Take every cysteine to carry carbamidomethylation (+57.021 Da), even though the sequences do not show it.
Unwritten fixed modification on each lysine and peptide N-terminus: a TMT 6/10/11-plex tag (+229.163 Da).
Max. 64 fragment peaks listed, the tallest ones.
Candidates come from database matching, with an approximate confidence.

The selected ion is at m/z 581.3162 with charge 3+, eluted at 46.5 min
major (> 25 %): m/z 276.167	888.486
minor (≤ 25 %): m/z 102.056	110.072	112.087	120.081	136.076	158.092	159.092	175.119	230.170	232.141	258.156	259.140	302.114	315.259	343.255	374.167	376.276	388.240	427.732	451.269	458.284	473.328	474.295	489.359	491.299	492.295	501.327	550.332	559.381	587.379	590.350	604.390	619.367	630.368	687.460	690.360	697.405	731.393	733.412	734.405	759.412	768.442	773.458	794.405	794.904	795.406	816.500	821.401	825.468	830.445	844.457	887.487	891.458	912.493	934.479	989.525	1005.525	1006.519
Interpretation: TGIEEASGAFVYLR (0.99)
PTMs: only the fixed ones | Calculated mass: 1740.9249 Da | Precursor mass error: +1.0 ppm | Explained intensity: 20% | From protein: Tyrosine-protein phosphatase non-receptor type 6 (Ptpn6, P81718) | Taxon: Rattus norvegicus | Observed mass: 1740.927 Da
Fragment assignments:
y1	175.119
y3	451.269
y4	550.332
y5	697.405
y6	768.442
y7	825.468
y8	912.493
b2	388.240
b3	501.327
b4	630.368
b5	759.412
b6	830.445
y1-NH3	158.092
a3	473.328
imm(E)	102.056
imm(R-NH3)	112.087
imm(F)	120.081
imm(Y)	136.076
whole tag	230.170

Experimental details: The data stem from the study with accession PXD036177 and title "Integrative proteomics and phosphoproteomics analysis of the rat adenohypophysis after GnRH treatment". The sample comes from Rattus norvegicus. The protease here was trypsin. Fragmentation was carried out by HCD, with Q Exactive HF as the instrument.